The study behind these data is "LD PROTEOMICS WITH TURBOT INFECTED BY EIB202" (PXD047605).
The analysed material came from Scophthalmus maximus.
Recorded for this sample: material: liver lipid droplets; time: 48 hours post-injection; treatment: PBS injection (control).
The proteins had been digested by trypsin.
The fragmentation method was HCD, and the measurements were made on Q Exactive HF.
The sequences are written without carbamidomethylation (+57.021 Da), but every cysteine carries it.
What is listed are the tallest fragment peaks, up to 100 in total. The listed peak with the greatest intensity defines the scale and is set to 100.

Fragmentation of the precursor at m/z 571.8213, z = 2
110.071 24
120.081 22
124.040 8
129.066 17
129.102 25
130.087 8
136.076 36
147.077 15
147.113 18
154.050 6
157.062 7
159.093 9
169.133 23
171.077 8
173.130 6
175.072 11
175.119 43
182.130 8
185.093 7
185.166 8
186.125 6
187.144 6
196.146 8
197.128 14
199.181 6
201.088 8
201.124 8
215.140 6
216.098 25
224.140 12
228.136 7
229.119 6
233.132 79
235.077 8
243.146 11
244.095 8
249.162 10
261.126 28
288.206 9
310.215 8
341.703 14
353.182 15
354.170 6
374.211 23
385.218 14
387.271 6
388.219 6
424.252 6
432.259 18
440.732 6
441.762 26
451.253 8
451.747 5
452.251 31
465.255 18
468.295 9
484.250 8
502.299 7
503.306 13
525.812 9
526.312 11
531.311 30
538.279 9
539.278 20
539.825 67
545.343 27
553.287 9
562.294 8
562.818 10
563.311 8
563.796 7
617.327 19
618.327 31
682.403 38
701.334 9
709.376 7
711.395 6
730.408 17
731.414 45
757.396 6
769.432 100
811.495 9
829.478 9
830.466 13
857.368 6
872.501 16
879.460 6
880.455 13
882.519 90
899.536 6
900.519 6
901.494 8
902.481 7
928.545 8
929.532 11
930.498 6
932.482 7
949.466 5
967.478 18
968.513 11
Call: M[Oxidation]ILSHLSGIR
Confidence: 0.99
Modifications: oxidation on M1 | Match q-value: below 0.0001 | Order not shown by the fragments: M1-I2, S7-G8
Interpreted peaks: 769.432 (y7), 882.519 (y8), 233.132 (a2), 539.825 (prec-CH4SO++), 175.119 (y1), 682.403 (y6), 261.126 (b2), 545.343 (y5), 441.762 (y8++), 110.071 (imm H), 374.211 (b3), 432.259 (y4), 341.703 (y6++), 385.218 (y7++), 197.128 (b2-CH4SO), 968.513 (b9), 562.818 (prec-H2O++), 288.206 (y2), 310.215 (b3-CH4SO), 563.311 (prec-NH3++), 711.395 (b6)